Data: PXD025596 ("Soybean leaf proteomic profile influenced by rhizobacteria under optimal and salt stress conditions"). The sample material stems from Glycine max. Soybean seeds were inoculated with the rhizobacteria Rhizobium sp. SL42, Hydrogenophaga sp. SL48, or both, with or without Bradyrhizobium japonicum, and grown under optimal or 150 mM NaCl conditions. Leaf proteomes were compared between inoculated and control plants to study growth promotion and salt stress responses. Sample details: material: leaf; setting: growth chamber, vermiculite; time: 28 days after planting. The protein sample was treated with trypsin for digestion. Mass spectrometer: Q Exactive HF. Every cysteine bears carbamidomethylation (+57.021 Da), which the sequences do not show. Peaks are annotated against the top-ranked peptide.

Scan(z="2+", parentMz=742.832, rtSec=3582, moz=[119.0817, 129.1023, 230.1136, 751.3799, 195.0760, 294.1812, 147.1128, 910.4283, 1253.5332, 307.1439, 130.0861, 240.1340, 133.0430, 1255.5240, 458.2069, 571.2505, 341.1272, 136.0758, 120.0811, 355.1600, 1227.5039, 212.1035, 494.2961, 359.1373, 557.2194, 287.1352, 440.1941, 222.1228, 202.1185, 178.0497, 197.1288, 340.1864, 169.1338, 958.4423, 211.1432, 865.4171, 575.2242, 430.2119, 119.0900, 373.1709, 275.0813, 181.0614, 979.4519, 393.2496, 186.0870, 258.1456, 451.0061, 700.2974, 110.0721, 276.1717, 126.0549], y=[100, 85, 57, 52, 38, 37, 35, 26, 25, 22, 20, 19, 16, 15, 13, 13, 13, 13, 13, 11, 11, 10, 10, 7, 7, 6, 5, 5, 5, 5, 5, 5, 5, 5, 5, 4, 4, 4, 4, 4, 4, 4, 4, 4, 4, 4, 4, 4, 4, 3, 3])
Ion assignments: {"147.11": "y1+", "307.14": "y2+", "571.25": "y4+", "700.30": "y5+", "910.43": "y7+", "1227.50": "y10+", "258.15": "b2+", "373.17": "b3+", "575.22": "b5+", "129.10": "y1-H2O+", "130.09": "y1-NH3+", "240.13": "b2-H2O+", "355.16": "b3-H2O+", "557.22": "b5-H2O+", "340.19": "int PLE", "133.04": "immonium C(cam)", "136.08": "immonium Y"}
ID: EKDSDPLETYCK, 99%
Bond coverage: 7 of 11 | Order not fixed by the main ion series: E1-K2, S4-D5, P6-L7, T9-Y10
Another precursor seems to contribute: TQGGCNNPCTVFK [z=2] - b2+ 230.11, b3+ 287.14, y2+ 294.18, y3+ 393.25, y4+ 494.30, y6+ 751.38, y7+ 865.42, y11+ 1253.53